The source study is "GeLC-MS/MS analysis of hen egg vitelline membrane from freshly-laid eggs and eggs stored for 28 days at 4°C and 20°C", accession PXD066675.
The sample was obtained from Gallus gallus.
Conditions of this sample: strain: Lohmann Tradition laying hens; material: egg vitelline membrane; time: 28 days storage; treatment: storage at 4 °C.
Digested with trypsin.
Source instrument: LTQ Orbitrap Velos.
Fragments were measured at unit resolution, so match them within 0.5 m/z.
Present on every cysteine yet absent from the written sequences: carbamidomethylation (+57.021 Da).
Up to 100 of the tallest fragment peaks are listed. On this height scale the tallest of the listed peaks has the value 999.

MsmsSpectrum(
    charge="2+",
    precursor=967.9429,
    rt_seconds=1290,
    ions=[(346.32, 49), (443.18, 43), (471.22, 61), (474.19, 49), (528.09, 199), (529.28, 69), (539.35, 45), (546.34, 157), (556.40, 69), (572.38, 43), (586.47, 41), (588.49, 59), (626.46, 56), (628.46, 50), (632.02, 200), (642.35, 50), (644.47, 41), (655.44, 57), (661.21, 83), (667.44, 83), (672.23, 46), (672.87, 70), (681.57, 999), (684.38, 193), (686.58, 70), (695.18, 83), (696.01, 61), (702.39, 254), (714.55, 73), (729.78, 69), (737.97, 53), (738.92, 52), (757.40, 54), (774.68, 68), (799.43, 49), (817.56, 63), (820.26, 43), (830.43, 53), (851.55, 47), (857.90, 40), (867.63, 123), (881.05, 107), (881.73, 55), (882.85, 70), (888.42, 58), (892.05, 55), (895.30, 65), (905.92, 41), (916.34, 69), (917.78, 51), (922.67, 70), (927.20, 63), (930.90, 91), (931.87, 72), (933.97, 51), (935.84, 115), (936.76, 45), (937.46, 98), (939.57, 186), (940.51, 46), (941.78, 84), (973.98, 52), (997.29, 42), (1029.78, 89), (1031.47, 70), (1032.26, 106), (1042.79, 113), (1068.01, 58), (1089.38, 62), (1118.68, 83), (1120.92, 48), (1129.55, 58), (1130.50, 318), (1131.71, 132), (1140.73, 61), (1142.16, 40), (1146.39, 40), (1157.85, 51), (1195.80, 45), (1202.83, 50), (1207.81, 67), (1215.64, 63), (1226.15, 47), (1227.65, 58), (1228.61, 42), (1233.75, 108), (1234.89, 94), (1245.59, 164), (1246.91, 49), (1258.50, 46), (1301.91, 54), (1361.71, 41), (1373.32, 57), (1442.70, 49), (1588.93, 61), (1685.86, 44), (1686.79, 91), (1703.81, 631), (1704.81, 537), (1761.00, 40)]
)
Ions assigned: y5 546.34 | y6 +R 702.39 | y7 +D 817.56 | y11^2+ 632.02 | y12^2+ +V 681.57 | y16 1703.81 | b5 346.32 | b10 888.42 | b12 +TE 1118.68 | b13 +D 1233.75 | y6-18 684.38 | y7-18 799.43 | y11-17 1245.59 | b7-18 556.40 | b8-18 655.44 | b13-18 1215.64 | y17^2+ or b18^2+ 881.05 | b17-17 or y16-17 1686.79 | b13 M+1 1234.89 | y16 M+1 1704.81
Best hit: SSGGGLDVSQTEDRQADGR, 99%
Modified residues: none; Elemental formula: C74H123N27O34; Mass error: -0.7 ppm; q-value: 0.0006; Protein's organism: Gallus gallus; Order taken from the database: S1-G3, L6-D7, S9-Q10, T11-E12, Q15-R19